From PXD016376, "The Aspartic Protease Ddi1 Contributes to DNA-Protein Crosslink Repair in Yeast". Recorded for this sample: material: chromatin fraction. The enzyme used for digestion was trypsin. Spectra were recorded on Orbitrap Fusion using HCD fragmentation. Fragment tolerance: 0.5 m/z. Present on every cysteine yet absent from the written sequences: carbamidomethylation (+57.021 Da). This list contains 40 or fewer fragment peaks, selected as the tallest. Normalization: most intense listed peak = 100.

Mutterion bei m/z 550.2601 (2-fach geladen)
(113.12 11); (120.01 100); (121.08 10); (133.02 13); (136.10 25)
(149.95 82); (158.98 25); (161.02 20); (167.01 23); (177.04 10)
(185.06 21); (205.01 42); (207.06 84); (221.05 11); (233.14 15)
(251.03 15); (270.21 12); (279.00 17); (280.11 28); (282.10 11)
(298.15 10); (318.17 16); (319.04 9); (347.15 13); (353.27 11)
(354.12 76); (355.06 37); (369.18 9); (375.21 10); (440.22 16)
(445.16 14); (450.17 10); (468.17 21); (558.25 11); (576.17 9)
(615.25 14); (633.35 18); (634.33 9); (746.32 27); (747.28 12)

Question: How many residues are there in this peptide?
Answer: It has 10 residues.

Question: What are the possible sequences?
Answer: YDPSIGIFGM, 99%

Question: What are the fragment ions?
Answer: 120.01 is Imm-F, 149.95 is y1+, 207.06 is y2+, 251.03 is a2+, 279.00 is b2+, 354.12 is y3+, 445.16 is b4-H2O+, 558.25 is b5-H2O+, 576.17 is b5+, 615.25 is b6-H2O+, 633.35 is b6+, 634.33 is b6+ 13C, 746.32 is b7+, 747.28 is b7+ 13C

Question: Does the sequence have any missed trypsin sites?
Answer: Missed sites: 0.

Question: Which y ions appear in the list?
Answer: y1, y2 and y3.

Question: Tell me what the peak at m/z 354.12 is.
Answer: The ion observed at m/z 354.12 is y3+. It represents the last 3 residues (FGM), charge 1+.